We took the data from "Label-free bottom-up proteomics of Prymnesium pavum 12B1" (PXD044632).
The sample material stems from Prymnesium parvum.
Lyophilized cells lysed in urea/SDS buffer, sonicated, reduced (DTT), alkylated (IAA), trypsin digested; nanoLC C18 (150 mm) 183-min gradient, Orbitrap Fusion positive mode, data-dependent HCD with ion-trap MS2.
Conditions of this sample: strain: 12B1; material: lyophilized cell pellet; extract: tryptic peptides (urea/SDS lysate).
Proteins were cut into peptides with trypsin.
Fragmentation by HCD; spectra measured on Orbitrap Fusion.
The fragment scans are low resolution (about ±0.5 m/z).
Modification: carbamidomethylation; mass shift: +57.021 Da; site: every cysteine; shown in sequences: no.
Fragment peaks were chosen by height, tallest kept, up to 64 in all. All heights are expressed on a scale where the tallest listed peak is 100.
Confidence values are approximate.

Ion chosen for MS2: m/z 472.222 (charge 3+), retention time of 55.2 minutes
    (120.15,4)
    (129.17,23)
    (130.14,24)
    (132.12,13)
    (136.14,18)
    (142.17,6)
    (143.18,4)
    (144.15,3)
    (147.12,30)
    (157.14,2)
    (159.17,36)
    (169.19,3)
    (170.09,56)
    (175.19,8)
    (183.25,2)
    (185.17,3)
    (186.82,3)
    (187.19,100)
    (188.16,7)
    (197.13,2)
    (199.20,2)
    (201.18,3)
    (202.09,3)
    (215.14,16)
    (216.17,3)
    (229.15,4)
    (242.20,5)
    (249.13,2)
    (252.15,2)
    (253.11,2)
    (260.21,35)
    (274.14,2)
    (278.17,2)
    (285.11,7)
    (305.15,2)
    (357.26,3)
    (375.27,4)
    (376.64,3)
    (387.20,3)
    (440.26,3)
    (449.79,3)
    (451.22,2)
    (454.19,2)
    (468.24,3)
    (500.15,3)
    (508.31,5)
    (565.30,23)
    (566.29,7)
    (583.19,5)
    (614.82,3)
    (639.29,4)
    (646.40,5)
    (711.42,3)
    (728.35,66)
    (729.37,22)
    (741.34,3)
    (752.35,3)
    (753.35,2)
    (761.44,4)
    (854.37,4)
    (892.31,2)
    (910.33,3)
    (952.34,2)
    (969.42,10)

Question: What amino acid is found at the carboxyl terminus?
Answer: K, lysine.

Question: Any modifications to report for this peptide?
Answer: Negative.

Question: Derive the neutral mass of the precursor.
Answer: Mass (neutral) 1413.644 Da, computed as (m/z − 1.00728) × 3.

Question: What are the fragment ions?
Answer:
mz,ion
147.12,y1
260.21,y2
646.40,y6
761.44,y7
449.79,y8^2
614.82,y11^2
129.17,y1-H2O
130.14,y1-NH3
242.20,y2-H2O
357.26,y3-H2O
500.15,b4-NH3
274.14,a2
159.17,imm. W

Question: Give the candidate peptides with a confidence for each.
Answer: WDTNHDGTIDIK
Estimated confidence: high, 99%
Could also be: none

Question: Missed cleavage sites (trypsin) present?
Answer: Missed cleavages: none.

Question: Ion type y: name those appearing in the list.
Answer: y1, y2, y6, y7, y8 and y11.